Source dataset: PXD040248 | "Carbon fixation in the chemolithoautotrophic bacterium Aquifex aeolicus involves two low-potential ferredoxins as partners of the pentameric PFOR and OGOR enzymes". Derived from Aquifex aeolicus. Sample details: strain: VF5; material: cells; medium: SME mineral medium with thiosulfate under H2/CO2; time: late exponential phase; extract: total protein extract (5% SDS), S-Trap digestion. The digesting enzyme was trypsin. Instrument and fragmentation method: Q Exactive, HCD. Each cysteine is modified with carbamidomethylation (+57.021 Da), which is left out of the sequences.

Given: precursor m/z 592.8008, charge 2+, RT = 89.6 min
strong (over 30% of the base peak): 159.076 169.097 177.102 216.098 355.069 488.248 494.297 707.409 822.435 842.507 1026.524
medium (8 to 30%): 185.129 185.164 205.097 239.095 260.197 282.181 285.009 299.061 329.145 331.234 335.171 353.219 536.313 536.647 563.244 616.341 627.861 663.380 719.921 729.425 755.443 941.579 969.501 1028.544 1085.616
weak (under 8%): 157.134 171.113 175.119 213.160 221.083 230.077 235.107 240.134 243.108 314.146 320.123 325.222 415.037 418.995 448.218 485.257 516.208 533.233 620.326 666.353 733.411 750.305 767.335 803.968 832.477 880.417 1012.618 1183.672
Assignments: 159.076 b2, 216.098 b3, 260.197 y2, 320.123 int. GFD, 329.145 int. DNV, 331.234 y3, 448.218 int. NVYA, 485.257 y8^2+, 494.297 y4, 707.409 y6, 822.435 y7, 969.501 y8, 1026.524 y9
What it could be:
1) SAGFDNVYALK - confident, 99%
Mods: none
Monoisotopic mass: 1183.5873 Da
Precursor mass error: -0.2 ppm
Bond coverage: 7 of 10
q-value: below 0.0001
Organism: Aquifex aeolicus
Precursor neutral mass: 1183.587 Da
Stretches of unproven order: S1-A2, N6-V7, L10-K11